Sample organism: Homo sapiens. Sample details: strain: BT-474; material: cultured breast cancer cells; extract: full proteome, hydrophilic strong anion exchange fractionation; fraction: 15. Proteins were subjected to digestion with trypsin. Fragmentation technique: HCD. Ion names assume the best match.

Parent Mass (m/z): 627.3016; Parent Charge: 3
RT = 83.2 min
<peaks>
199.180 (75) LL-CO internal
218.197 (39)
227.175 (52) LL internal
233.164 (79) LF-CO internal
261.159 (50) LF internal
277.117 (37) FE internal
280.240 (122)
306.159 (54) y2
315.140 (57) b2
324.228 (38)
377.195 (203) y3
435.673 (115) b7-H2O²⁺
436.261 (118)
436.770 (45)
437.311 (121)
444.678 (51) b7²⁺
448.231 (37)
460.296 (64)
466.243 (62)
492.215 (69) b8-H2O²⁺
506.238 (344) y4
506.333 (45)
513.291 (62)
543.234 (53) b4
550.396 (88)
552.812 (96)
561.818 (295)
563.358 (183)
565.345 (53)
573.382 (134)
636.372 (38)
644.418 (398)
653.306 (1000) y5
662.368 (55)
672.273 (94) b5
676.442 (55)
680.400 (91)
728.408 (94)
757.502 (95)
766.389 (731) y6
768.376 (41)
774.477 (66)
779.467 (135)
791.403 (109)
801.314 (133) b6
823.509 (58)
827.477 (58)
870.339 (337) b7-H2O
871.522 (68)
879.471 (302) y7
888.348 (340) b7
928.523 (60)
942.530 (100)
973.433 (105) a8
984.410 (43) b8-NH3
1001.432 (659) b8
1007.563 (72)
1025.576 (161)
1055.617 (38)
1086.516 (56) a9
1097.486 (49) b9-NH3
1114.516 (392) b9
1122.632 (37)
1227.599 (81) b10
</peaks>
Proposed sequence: [Carbamyl]-DRPMEESLLLFEAMR
Est. probability: 99%
Other contenders: none found
Modifications: carbamylation on the N-terminus | Chemical formula: C80H130N22O26S2 | Mass error: -7.4 ppm | Source protein: Glutamine--tRNA ligase (QARS1, P47897) | Protein's organism: Homo sapiens